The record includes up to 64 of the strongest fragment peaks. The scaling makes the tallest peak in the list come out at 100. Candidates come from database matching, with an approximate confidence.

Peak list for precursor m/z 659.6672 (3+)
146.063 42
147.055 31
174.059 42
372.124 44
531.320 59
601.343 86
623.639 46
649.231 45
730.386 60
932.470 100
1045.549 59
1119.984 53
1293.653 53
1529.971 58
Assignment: [Acetyl]-MESTLSAGIIMAEALQNR 90%
Chemical formula: C82H141N23O29S2
Theoretical neutral mass: 1975.9707 Da
Precursor error: +4.6 ppm
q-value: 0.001
Fragment matches: [(932.470, "y8"), (601.343, "y5"), (730.386, "y6"), (1045.549, "y9"), (372.124, "b3-H2O"), (146.063, "a1"), (174.059, "b1")]

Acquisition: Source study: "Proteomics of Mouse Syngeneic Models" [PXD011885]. Sample species: Mus musculus. Enzyme used for proteolysis: trypsin. Fragmentation was carried out by HCD, with Q Exactive as the instrument.